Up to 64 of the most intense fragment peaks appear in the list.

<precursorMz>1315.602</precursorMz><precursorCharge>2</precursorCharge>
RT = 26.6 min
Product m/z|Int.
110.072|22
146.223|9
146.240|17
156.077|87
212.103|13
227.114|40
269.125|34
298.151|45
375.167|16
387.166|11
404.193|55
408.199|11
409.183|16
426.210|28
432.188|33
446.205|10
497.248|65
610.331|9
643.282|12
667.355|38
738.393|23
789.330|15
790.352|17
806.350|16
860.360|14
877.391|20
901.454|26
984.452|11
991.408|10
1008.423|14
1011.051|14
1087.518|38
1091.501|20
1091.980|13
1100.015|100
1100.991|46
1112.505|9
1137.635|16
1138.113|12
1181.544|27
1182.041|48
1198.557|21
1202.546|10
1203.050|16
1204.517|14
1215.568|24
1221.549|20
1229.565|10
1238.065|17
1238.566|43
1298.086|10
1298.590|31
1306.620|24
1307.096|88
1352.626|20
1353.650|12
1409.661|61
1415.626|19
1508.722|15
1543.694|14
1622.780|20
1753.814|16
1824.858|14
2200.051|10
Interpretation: GPNYPNYAMNVGHQGEYAGIAQAAH (99%)
Modifications: none; Theoretical neutral mass: 2629.1768 Da; Intensity explained: 84%; Cleavages seen: 21 of 24; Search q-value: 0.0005; Protein match: Methyl-coenzyme M reductase subunit alpha (mcrA, Q6LWZ5); Protein positions: 475-499; Neutral mass: 2629.189 Da
Labelled peaks:
  110.07 immonium H
  156.08 y1+
  212.10 internal PN
  227.11 y2+
  269.13 b3+
  298.15 y3+
  375.17 internal PNY
  404.19 a4+
  408.20 y4-H2O+
  409.18 y4-NH3+
  426.21 y4+
  432.19 b4+
  446.21 internal PNYA
  497.25 y5+
  610.33 y6+
  643.28 b6+
  667.36 y7+
  738.39 y8+
  789.33 b7-NH3+
  806.35 b7+
  860.36 b8-NH3+
  877.39 b8+
  901.45 y9+
  991.41 b9-NH3+
  1008.42 b9+
  1087.52 y11+
  1091.50 y21-NH3++
  1100.02 y21++
  1181.54 y22++
  1182.04 y22++ 13C
  1198.56 y12-NH3+
  1202.55 b23++
  1203.05 b23++ 13C
  1204.52 b11-NH3+
  1215.57 y12+
  1221.55 b11+
  1229.57 b24-NH3++
  1238.07 b24++
  1238.57 y23++
  1307.10 precursor-NH3++
  1352.63 y13+
  1409.66 y14+
  1415.63 b13+
  1508.72 y15+
  1543.69 b14+
  1622.78 y16+
  1753.81 y17+
  1824.86 y18+

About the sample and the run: Organisms in this study: Nitratidesulfovibrio vulgaris str. Hildenborough and Methanococcus maripaludis S2. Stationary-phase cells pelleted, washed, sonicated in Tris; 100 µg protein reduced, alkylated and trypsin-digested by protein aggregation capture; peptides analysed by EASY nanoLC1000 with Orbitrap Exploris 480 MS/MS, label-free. Sample conditions: treatment: monoculture; material: whole cells; medium: CCMA medium, anaerobic, 37 °C; time: stationary phase. Proteins were digested with trypsin. The measurements used Orbitrap Exploris 480 as the mass spectrometer and HCD for fragmentation.